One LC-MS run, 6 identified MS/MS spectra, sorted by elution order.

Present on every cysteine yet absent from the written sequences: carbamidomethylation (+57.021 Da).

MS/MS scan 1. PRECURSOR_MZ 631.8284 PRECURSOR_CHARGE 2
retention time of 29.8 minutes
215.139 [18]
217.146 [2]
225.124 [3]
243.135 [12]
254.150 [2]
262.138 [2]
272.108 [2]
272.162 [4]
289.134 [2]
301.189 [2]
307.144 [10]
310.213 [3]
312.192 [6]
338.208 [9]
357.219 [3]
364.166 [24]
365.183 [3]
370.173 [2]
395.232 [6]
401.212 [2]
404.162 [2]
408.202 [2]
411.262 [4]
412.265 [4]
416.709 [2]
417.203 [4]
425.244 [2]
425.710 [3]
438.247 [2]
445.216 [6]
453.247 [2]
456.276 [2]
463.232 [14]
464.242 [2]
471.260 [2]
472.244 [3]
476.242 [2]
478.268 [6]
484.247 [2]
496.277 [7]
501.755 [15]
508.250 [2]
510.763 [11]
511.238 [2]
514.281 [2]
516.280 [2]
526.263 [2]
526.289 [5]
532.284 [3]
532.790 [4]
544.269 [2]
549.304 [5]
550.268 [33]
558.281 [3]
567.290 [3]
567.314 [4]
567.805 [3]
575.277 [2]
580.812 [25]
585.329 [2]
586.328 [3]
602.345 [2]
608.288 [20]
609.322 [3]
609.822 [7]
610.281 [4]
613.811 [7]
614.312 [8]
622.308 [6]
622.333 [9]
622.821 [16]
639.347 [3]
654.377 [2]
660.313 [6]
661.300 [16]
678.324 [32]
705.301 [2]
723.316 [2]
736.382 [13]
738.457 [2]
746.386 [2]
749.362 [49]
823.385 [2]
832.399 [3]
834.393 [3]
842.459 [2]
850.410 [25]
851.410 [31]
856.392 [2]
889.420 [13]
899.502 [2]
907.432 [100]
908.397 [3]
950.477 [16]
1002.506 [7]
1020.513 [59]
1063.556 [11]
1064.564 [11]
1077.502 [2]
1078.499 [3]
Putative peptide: EILGTAQSVGCK
Match probability: 0.99
Modified residues: only the fixed ones
Fragment assignments: 907.432 -> y9; 1020.513 -> y10; 749.362 -> y7; 550.268 -> y5; 678.324 -> y6; 850.410 -> y8; 364.166 -> y3; 215.139 -> a2; 661.300 -> y6-NH3; 622.821 -> prec-H2O++; 501.755 -> y10-H2O++; 463.232 -> y4; 889.420 -> y9-H2O; 243.135 -> b2; 510.763 -> y10++; 307.144 -> y2; 338.208 -> b3-H2O; 496.277 -> b5-H2O; 1002.506 -> y10-H2O; 395.232 -> b4-H2O; 660.313 -> y6-H2O; 445.216 -> y9-H2O++; 272.162 -> internal LGT; 567.314 -> y11++; 417.203 -> y8-NH3++; 832.399 -> y8-H2O; 425.710 -> y8++; 225.124 -> b2-H2O; 416.709 -> y8-H2O++; 404.162 -> internal SVGC; 514.281 -> b5; 254.150 -> internal LGT-H2O; 289.134 -> y2-H2O; 585.329 -> b6
Probably mixed in: TPLVDKPFGCK/2 at m/z 631.34, with 312.192 -> b3; 411.262 -> b4; 511.238 -> y4; 526.289 -> b5; 608.288 -> y5; 736.382 -> y6; 851.410 -> y7; 950.477 -> y8; 1063.556 -> y9

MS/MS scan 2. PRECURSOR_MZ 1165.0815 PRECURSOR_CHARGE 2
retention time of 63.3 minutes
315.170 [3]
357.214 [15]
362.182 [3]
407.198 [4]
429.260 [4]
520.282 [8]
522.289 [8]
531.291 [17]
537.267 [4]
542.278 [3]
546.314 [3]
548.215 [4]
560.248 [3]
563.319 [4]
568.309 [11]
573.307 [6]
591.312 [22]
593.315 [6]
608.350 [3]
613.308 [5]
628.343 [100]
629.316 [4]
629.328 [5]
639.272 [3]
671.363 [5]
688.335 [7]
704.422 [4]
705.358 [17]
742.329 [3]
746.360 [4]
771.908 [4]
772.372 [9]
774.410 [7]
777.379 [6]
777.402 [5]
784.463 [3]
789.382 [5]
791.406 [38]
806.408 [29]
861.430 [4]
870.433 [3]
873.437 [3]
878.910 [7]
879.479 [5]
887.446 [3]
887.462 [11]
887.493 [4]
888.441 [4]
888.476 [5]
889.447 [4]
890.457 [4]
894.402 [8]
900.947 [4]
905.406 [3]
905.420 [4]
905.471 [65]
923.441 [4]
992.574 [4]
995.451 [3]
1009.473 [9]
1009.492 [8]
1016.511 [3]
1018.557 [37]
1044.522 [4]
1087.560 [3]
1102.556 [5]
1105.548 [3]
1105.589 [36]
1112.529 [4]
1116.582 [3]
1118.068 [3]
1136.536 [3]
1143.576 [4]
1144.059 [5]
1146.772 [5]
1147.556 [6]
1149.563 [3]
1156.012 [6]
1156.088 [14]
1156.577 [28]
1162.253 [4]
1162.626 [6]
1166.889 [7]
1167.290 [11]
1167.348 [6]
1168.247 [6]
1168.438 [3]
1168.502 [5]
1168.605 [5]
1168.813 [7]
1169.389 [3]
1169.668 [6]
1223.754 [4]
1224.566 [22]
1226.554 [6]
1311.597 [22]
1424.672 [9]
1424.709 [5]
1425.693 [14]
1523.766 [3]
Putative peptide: KDLYANTVLSGGTSMYPGIADR
Match probability: 0.98
Modified residues: none
Fragment assignments: 628.343 -> y6; 905.471 -> b8; 791.406 -> y7; 1018.557 -> b9; 1105.589 -> b10; 806.408 -> b7; 1156.577 -> prec-NH3++; 591.312 -> b5; 1224.566 -> y12; 1311.597 -> y13; 705.358 -> b6; 531.291 -> y5; 357.214 -> b3; 1156.088 -> prec-H2O++; 887.462 -> b8-H2O; 1424.672 -> y14; 1009.473 -> y9; 520.282 -> b4; 688.335 -> b6-NH3; 1162.626 -> b11; 573.307 -> b5-H2O; 789.382 -> b7-NH3; 890.457 -> b8-NH3 2nd isotope; 905.420 -> y8-NH3; 889.447 -> b8-NH3 isotope; 563.319 -> a5; 888.441 -> b8-NH3; 1523.766 -> y15; 1087.560 -> b10-H2O

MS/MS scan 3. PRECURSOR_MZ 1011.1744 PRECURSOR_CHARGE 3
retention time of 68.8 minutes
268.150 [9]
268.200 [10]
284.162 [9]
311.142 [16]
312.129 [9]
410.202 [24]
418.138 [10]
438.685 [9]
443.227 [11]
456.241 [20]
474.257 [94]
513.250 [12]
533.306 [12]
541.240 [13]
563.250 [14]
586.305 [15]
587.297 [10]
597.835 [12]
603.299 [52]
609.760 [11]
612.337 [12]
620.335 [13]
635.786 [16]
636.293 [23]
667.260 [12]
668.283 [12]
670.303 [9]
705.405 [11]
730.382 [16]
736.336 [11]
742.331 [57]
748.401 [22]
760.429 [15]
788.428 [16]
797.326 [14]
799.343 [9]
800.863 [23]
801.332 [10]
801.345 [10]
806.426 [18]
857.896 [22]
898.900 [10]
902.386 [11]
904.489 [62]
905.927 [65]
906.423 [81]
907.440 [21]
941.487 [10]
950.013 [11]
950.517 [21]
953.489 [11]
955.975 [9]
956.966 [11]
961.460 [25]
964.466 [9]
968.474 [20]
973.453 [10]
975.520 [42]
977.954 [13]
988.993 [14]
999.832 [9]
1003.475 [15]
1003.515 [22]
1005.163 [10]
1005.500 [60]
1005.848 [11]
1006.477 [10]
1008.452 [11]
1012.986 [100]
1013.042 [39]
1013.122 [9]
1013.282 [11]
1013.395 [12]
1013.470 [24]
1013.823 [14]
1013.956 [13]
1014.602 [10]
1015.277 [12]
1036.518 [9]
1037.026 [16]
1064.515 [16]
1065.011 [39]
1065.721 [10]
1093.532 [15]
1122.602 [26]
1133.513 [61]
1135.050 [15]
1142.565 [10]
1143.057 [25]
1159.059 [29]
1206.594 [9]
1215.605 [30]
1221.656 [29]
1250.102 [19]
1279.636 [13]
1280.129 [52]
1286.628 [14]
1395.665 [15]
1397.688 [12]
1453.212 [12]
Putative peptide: KIGYASQGVAFVPISGWHGDNMIEPTEK
Match probability: 0.99
Modified residues: none
Fragment assignments: 474.257 -> y4; 906.423 -> y16++ isotope; 905.927 -> y16++; 904.489 -> b9; 1133.513 -> y10; 1005.500 -> prec-NH3+++; 603.299 -> y5; 975.520 -> b10; 1065.011 -> y19++ isotope; 1221.656 -> b12; 1122.602 -> b11; 961.460 -> y8; 1143.057 -> y21++ isotope; 636.293 -> y11++ isotope; 800.863 -> y14++; 748.401 -> b7; 950.517 -> b18++ isotope; 456.241 -> y4-H2O; 968.474 -> y27+++; 1250.102 -> y23++; 730.382 -> b7-H2O; 1064.515 -> y19++; 635.786 -> y11++; 788.428 -> b16++; 1395.665 -> y26++; 620.335 -> b6; 1279.636 -> b24++; 533.306 -> b5; 950.013 -> b18++; 941.487 -> b18-NH3++; 418.138 -> internal GDNM; 1142.565 -> y21++; 1005.163 -> prec-H2O+++; 1206.594 -> y22++

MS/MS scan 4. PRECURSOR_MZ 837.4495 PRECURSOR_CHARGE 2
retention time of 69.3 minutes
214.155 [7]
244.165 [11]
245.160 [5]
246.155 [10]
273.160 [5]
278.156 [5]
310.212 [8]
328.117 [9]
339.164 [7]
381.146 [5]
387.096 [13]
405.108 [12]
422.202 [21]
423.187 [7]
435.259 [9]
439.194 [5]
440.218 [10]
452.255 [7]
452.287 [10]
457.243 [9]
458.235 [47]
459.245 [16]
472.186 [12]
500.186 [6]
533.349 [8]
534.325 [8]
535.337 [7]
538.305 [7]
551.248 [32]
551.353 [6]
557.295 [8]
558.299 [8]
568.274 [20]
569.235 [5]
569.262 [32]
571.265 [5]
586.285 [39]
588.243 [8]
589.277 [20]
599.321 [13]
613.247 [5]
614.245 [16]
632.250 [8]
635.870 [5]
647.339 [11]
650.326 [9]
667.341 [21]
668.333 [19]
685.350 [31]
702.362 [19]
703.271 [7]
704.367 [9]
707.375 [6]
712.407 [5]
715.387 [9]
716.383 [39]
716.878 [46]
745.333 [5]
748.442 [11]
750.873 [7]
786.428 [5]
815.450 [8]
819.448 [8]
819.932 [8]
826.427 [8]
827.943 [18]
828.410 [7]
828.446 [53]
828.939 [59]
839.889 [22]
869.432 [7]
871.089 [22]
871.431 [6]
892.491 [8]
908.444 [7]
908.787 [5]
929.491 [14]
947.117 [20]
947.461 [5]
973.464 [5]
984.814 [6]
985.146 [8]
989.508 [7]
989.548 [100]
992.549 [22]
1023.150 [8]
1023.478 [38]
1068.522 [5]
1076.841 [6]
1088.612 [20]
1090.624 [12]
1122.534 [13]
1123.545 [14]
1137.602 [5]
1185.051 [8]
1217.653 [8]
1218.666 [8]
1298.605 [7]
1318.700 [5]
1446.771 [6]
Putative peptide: QVQTEVPGSPIFLMK
Match probability: 0.99
Modified residues: none
Fragment assignments: 989.548 -> y9; 828.939 -> prec-NH3++; 828.446 -> prec-H2O++; 586.285 -> b5; 569.262 -> b5-NH3; 685.350 -> b6; 667.341 -> b6-H2O; 568.274 -> b5-H2O; 1088.612 -> y10; 668.333 -> b6-NH3; 599.321 -> internal PGSPIF; 748.442 -> y6; 440.218 -> b4-NH3; 715.387 -> y13-NH3++; 457.243 -> b4; 1218.666 -> y11 isotope; 892.491 -> y8; 1217.653 -> y11; 538.305 -> y4; 908.444 -> b9-H2O; 339.164 -> b3-NH3; 1446.771 -> y13; 278.156 -> y2; 1318.700 -> y12

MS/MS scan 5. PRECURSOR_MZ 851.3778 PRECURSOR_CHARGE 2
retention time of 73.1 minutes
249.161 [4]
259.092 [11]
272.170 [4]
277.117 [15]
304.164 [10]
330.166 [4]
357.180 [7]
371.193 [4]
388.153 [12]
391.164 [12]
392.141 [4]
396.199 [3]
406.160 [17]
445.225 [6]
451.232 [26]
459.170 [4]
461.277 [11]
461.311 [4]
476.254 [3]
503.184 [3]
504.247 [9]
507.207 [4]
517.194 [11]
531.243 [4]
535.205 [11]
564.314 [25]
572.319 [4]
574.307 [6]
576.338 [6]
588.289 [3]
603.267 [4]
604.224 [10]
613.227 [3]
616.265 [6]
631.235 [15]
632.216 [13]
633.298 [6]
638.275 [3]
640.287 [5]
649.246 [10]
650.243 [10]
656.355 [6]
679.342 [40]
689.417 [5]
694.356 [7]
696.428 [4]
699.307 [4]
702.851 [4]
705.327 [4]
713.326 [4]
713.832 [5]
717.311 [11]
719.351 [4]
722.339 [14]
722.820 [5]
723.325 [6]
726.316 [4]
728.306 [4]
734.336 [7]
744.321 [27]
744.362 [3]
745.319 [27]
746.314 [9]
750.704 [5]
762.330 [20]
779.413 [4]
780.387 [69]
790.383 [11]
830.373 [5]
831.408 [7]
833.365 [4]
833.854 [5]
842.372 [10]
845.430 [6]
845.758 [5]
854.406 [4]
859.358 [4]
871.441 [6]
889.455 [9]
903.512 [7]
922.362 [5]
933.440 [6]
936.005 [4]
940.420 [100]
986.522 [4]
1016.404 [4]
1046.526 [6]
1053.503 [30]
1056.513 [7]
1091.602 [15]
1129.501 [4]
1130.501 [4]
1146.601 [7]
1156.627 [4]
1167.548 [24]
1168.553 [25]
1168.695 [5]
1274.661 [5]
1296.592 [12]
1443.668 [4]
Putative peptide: EEFENLCTDLFER
Match probability: 0.99
Modified residues: only the fixed ones
Fragment assignments: 940.420 -> y7; 780.387 -> y6; 679.342 -> y5; 1053.503 -> y8; 744.321 -> b6-H2O; 451.232 -> y3; 564.314 -> y4; 1168.553 -> y9 isotope; 1167.548 -> y9; 762.330 -> b6; 406.160 -> b3; 631.235 -> b5-H2O; 277.117 -> internal EF; 722.339 -> y11++; 632.216 -> b5-NH3; 1296.592 -> y10; 391.164 -> internal FEN; 388.153 -> b3-H2O; 517.194 -> b4-H2O; 535.205 -> b4; 259.092 -> b2; 649.246 -> b5; 304.164 -> y2; 842.372 -> prec-H2O++; 504.247 -> internal FENL; 734.336 -> a6; 357.180 -> internal ENL; 922.362 -> b7; 713.832 -> y11-H2O++ isotope; 640.287 -> y10-NH3++; 713.326 -> y11-H2O++; 1443.668 -> y11; 507.207 -> a4; 330.166 -> internal TDL
Probably mixed in: HPQVEQAVLCEIDQDVIDVSKK/3 at m/z 850.77, with 461.311 -> y4; 576.338 -> y5; 689.417 -> y6; 719.351 -> b6; 790.383 -> b7; 889.455 -> b8; 903.512 -> y8; 1146.601 -> y10

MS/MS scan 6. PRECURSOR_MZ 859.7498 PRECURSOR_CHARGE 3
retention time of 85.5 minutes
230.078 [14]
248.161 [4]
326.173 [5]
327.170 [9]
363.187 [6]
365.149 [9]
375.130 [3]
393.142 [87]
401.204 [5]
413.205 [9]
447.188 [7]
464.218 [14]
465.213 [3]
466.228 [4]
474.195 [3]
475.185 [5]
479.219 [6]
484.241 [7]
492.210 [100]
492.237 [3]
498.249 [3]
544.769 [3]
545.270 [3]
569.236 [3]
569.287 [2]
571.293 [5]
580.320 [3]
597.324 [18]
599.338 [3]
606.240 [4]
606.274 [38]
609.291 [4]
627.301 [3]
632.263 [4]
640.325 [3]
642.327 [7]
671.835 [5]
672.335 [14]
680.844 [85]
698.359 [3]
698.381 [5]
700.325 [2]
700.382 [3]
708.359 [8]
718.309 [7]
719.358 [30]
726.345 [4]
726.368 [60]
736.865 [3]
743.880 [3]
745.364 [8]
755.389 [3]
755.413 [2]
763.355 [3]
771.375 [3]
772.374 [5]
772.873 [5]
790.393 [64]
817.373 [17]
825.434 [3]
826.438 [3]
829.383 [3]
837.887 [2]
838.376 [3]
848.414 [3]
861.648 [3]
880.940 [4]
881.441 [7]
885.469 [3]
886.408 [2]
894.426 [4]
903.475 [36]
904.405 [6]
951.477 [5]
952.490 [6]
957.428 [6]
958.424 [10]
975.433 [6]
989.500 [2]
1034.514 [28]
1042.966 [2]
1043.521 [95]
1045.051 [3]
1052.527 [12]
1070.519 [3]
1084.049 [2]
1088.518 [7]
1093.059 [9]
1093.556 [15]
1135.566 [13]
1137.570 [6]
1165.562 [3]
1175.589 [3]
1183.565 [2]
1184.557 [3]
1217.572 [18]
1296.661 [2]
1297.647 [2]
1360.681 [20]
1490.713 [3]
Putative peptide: DNYVPEVSALEPQTMIAIDQDTK
Match probability: 0.99
Modified residues: none
Fragment assignments: 492.210 -> b4; 1043.521 -> y19++; 393.142 -> b3; 680.844 -> y12++; 790.393 -> y7; 606.274 -> y5; 903.475 -> y8; 719.358 -> y6; 1034.514 -> y9; 1360.681 -> y12; 1217.572 -> b11; 597.324 -> internal PEVSAL; 817.373 -> b7; 1093.556 -> y20++ isotope; 672.335 -> y12-NH3++; 230.078 -> b2; 1135.566 -> y10; 958.424 -> b9-NH3; 1093.059 -> y20++; 365.149 -> a3; 413.205 -> internal PEVS; 745.364 -> y13++; 1088.518 -> b10; 718.309 -> b6; 484.241 -> internal PEVSA; 642.327 -> internal PQTMIA; 881.441 -> y16++ isotope; 904.405 -> b8; 957.428 -> b9-H2O; 975.433 -> b9; 363.187 -> y3; 475.185 -> b4-NH3; 326.173 -> internal VPE; 671.835 -> y12-H2O++; 571.293 -> internal PQTMI; 401.204 -> internal SALE; 880.940 -> y16++; 248.161 -> y2; 885.469 -> y8-H2O; 1070.519 -> b10-H2O; 474.195 -> b4-H2O; 375.130 -> b3-H2O; 1084.049 -> y20-H2O++

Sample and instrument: Source species: Adineta vaga. Sample conditions: material: whole animal soluble protein extract. The protease used was trypsin. The measurements were made on timsTOF Pro.